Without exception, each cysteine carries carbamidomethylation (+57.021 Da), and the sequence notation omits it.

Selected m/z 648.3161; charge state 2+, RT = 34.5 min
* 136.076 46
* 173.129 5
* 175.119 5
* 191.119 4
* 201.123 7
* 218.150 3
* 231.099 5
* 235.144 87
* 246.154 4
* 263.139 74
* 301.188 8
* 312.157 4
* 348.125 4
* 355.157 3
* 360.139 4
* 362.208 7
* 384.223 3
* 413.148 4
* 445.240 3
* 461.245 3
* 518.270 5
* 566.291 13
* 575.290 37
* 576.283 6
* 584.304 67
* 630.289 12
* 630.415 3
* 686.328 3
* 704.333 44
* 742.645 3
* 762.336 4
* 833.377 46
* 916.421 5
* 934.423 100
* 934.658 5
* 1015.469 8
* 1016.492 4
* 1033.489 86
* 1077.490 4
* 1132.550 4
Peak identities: 175.12 (y1+); 246.15 (y2+); 461.25 (y4+); 518.27 (y5+); 575.29 (y6+); 704.33 (y7+); 833.38 (y8+); 934.42 (y9+); 1033.49 (y10+); 1132.55 (y11+); 263.14 (b2+); 362.21 (b3+); 686.33 (y7-H2O+); 916.42 (y9-H2O+); 1015.47 (y10-H2O+); 445.24 (b4-H2O+); 235.14 (a2+); 173.13 (int VT-CO); 201.12 (int VT); 231.10 (int TE); 360.14 (int TEE); 136.08 (imm(Y))
Best match: YVVTEEGGSQAR
Assignment confidence: 0.99
Also possible: none
Precursor mass error: +1.8 ppm; Matched intensity: 79%; Neutral mass: 1294.618 Da

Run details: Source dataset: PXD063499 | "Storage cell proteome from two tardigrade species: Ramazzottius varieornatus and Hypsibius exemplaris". The study covers Ramazzottius varieornatus and Hypsibius exemplaris. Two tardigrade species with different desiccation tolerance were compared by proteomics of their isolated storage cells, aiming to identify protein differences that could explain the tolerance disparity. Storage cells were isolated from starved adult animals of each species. The proteins had been digested by trypsin. Fragmentation was carried out by HCD, with Orbitrap Exploris 480 as the instrument.